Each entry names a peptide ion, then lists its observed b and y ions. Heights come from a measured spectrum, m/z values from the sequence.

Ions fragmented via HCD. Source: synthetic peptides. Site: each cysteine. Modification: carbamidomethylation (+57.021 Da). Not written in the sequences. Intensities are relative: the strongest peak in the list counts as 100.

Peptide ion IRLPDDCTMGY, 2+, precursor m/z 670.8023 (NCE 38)
182.08 80 y1+
239.10 60 y2+
270.19 22 b2+
298.18 3 b5++
355.70 13 b6++
370.14 5 y3+
383.28 15 b3+
435.71 3 b7++
480.33 1 b4+
486.23 2 b8++
580.27 2 b10++
595.36 40 b5+
710.38 100 b6+
870.41 20 b7+
971.46 34 b8+
1102.50 9 b9+
1159.52 12 b10+
1227.51 1 y10+

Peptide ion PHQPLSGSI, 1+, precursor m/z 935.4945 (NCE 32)
235.12 100 b2+
363.18 62 b3+
460.23 3 b4+
476.27 3 y5+
573.31 58 b5+
573.32 58 y6+
660.35 3 b6+
701.38 8 y7+
717.37 4 b7+
804.40 4 b8+
838.44 7 y8+

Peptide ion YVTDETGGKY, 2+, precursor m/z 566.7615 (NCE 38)
182.08 42 y1+
263.14 47 y5++
263.14 47 b2+
310.18 41 y2+
364.19 5 b3+
367.20 29 y3+
424.22 47 y4+
525.27 44 y5+
654.31 34 y6+
769.34 22 y7+
870.38 100 y8+
951.44 4 b9+
969.45 16 y9+

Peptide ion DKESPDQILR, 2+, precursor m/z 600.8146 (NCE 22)
175.12 17 y1+
244.13 72 b2+
288.20 8 y2+
371.22 2 y6++
373.17 76 b3+
401.29 4 y3+
414.73 1 y7++
460.20 49 b4+
479.25 1 y8++
529.35 27 y4+
543.30 93 y9++
557.26 2 b5+
644.37 5 y5+
672.28 20 b6+
741.43 87 y6+
800.34 2 b7+
828.46 99 y7+
913.43 4 b8+
957.50 100 y8+
1026.51 7 b9+

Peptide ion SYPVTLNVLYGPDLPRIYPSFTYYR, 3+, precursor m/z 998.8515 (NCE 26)
175.12 6 y1+
251.10 19 b2+
348.16 21 b3+
447.22 7 b4+
548.27 7 b5+
661.36 3 b6+
731.88 21 y11++
775.40 4 b7+
788.42 46 y12++
874.47 8 b8+
894.46 33 y14++
922.97 91 y15++
933.45 5 y7+
1004.50 80 y16++
1061.04 100 y17++
1096.51 3 y8+
1110.58 32 y18++
1167.60 68 y19++
1224.14 33 y20++
1274.67 60 y21++
1324.20 8 y22++
1372.73 25 y23++

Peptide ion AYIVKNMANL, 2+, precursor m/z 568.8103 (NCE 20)
132.10 15 y1+
235.11 100 b2+
246.14 53 y2+
317.18 9 y3+
348.19 61 b3+
446.24 5 b8++
447.26 20 b4+
451.76 35 y8++
503.26 30 b9++
533.29 5 y9++
562.27 5 y5+
575.36 3 b5+
689.40 3 b6+
690.36 50 y6+
789.43 93 y7+
820.44 13 b7+
891.48 61 b8+
902.51 84 y8+
1005.52 25 b9+

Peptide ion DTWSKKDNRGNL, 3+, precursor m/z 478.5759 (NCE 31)
132.10 6 y1+
217.08 13 b2+
408.72 6 y7++
472.77 18 y8++
516.28 99 y9++
573.31 24 y5+
609.32 100 y10++
651.81 16 b11++
659.85 7 y11++
688.34 41 y6+
816.43 52 y7+
944.53 12 y8+
1031.56 13 y9+

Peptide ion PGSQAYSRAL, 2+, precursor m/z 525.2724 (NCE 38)
132.10 3 y1+
155.08 39 b2+
203.14 2 y2+
242.11 19 b3+
305.17 1 y5++
359.24 4 y3+
370.17 8 b4+
424.21 4 b8++
441.21 4 b5+
446.27 20 y4+
459.73 3 b9++
604.27 1 b6+
609.34 44 y5+
680.37 65 y6+
808.43 22 y7+
847.41 1 b8+
895.46 42 y8+
918.44 2 b9+
952.48 100 y9+

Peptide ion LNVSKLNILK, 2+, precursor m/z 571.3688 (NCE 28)
147.11 31 y1+
228.13 100 b2+
260.20 19 y2+
327.20 18 b3+
328.21 2 b6++
364.76 1 y6++
373.28 4 y3+
385.23 3 b7++
408.27 5 y7++
414.23 5 b4+
441.77 5 b8++
457.81 34 y8++
487.32 11 y4+
498.32 2 b9++
514.83 67 y9++
542.33 4 b5+
600.41 23 y5+
655.41 10 b6+
728.50 17 y6+
769.46 14 b7+
815.53 78 y7+
882.54 26 b8+
914.60 46 y8+
995.62 11 b9+
1028.65 9 y9+

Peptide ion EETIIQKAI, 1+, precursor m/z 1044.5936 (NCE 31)
259.09 22 b2+
331.23 49 y3+
360.14 100 b3+
459.29 31 y4+
473.22 94 b4+
572.38 10 y5+
586.31 26 b5+
714.37 6 b6+
786.51 8 y7+
913.50 68 b8+

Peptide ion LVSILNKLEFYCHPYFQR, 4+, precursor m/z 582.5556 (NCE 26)
175.12 1 y1+
213.16 13 b2+
300.19 2 b3+
303.18 1 y2+
355.68 2 y5++
413.28 1 b4+
424.21 1 y6++
439.87 1 y9+++
441.29 1 b8++
450.25 1 y3+
504.23 1 y7++
520.57 1 y11+++
526.36 1 b5+
563.27 1 y12+++
585.76 1 y8++
601.29 3 y13+++
613.31 1 y4+
638.98 12 y14+++
659.30 3 y9++
675.68 1 b16+++
676.68 4 y15+++
705.69 100 y16+++
710.36 6 y5+
723.82 4 y10++
738.71 9 y17+++
768.50 1 b7+
780.36 4 y11++
809.43 1 b13++
844.41 1 y12++
847.42 1 y6+
881.58 1 b8+
901.43 2 y13++
957.97 3 y14++
1007.45 1 y7+
1170.51 1 y8+

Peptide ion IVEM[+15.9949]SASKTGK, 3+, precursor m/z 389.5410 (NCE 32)
147.11 33 y1+
204.13 28 y2+
213.16 19 b2+
296.18 4 y6++
305.18 55 y3+
339.69 11 y7++
413.21 23 y8++
433.28 20 y4+
477.73 19 y9++
489.24 3 b4+
520.31 66 y5+
527.27 13 y10++
576.27 2 b5+
591.35 40 y6+
678.38 100 y7+
825.41 25 y8+
954.46 5 y9+

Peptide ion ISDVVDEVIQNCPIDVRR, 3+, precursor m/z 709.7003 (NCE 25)
175.12 10 y1+
201.12 32 b2+
316.15 23 b3+
415.22 20 b4+
579.30 6 y9++
635.84 18 y10++
685.37 15 y11++
749.89 24 y12++
807.41 90 y13++
856.94 90 y14++
906.48 32 y15++
963.99 79 y16++
1007.50 100 y17++